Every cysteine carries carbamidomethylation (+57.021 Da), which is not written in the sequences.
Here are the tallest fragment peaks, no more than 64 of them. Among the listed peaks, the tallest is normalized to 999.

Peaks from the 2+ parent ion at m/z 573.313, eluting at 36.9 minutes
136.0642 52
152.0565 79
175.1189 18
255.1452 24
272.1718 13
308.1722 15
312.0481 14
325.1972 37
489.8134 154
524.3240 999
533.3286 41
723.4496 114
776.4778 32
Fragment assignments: 175.1189: y1 | 272.1718: y2 | 723.4496: y7 | 489.8134: y9 2+ | 255.1452: y2-NH3 | 325.1972: b3-H3PO4 | 776.4778: b8-H3PO4 | 524.3240: prec-H3PO4 2+
Proposed sequence: S[Phospho]VRPGVVVPR (fairly high)
Elemental formula: C47H85N16O15P; Calculated mass: 1144.6118 Da; Explained intensity: 87%; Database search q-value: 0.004; Measured neutral mass: 1144.611 Da

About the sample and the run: The biological source of the sample is Homo sapiens. Experimental condition: material: cancer cell line. Digestion protease: trypsin. Instrument: Q Exactive Plus.